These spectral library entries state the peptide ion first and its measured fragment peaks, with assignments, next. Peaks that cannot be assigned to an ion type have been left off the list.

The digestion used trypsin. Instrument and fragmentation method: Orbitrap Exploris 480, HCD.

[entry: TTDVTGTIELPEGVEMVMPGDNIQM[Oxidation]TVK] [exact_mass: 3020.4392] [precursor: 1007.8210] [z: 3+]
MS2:
129.102   10 y1-H2O | 130.086   6 y1-NH3
147.113   11 y1 | 157.097   5 internal-GV
217.081   4 internal-TD | 227.102   8 internal-PE
231.116   4 internal-MV | 284.123   13 internal-PEG
300.116   6 b3-H2O | 318.127   15 b3
360.156   5 internal-VEM | 383.191   12 internal-PEGV
389.203   5 a4 | 417.195   11 b4
494.259   4 y4 | 497.229   5 internal-PGDNI
512.231   30 internal-PEGVE | 518.243   7 b5
527.775   8 y10-CH4SO++ | 559.776   37 y10++
622.318   11 y5 | 625.304   21 y11++
643.268   12 internal-PEGVEM | 658.302   10 b7-H2O
676.314   8 b7 | 771.383   11 b8-H2O
789.395   8 b8 | 849.449   7 y7
900.433   14 b9-H2O | 918.434   13 b9
964.473   5 y8 | 1003.496   4 y9-H2O
1013.510   18 b10-H2O | 1021.491   10 y9
1031.520   21 b10 | 1054.548   44 y10-CH4SO
1100.533   5 y10-H2O | 1118.545   100 y10
1185.586   12 y11-CH4SO | 1249.586   30 y11
1257.612   4 b12 | 1314.623   7 b13
1348.655   9 y12 | 1542.730   7 b15
Confidence: 0.99

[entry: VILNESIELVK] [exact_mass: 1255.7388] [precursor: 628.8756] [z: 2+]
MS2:
129.102   25 y1-H2O | 130.085   11 y1-NH3
147.112   20 y1 | 185.164   100 a2
213.159   50 b2 | 246.180   7 y2
359.264   8 y3 | 488.309   10 y4
817.467   11 y7 | 931.503   28 y8
1044.588   37 y9
Confidence: 0.99

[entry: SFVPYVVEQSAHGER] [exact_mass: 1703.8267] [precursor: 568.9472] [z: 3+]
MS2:
110.070   28 immonium H | 120.080   100 immonium F
136.075   65 immonium Y | 175.118   28 y1
207.111   95 a2 | 235.106   88 b2
360.190   26 internal-VPY | 498.235   12 y4
506.740   12 y9++ | 556.273   15 y10++
656.301   14 y6 | 686.330   16 y12++
784.356   21 y7 | 913.405   36 y8
1012.472   43 y9 | 1111.541   27 y10
Confidence: 0.99

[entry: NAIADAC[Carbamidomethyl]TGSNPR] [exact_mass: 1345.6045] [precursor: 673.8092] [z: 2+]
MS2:
112.087   3 immonium R-NH3 | 157.133   9 internal-AI-CO
158.092   50 a2 | 175.119   31 y1
185.129   9 internal-AI | 186.087   87 b2
255.144   6 y2-NH3 | 258.108   2 internal-ADA
271.176   5 a3 | 272.172   14 y2
281.159   6 b3-H2O | 282.144   10 b3-NH3
299.171   54 b3 | 342.214   6 a4
353.181   3 b4-NH3 | 369.186   3 y3-NH3
370.206   4 b4 | 371.194   3 internal-AIAD
386.212   3 y3 | 396.177   2 y7++
473.246   3 y4 | 530.266   13 y5
631.316   18 y6 | 791.343   25 y7
862.380   39 y8 | 959.406   3 y9-H2O
960.390   3 y9-NH3 | 977.408   48 y9
1030.435   5 y10-H2O | 1048.445   100 y10
1058.427   3 b11-NH3 | 1161.524   17 y11
Confidence: 0.99

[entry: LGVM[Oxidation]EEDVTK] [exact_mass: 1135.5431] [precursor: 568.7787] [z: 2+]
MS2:
129.102   100 y1-H2O | 130.086   24 y1-NH3
143.118   7 a2 | 147.112   46 y1
171.112   25 b2 | 248.160   24 y2
270.180   13 b3 | 347.228   13 y3
402.192   13 y7-CH4SO++ | 434.190   17 y7++
462.256   11 y4 | 591.301   15 y5
657.297   13 b6-H2O | 720.339   33 y6
790.320   7 b7 | 803.376   31 y7-CH4SO
867.372   47 y7 | 902.439   7 y8-CH4SO
959.464   24 y9-CH4SO | 1023.461   32 y9
Confidence: 0.99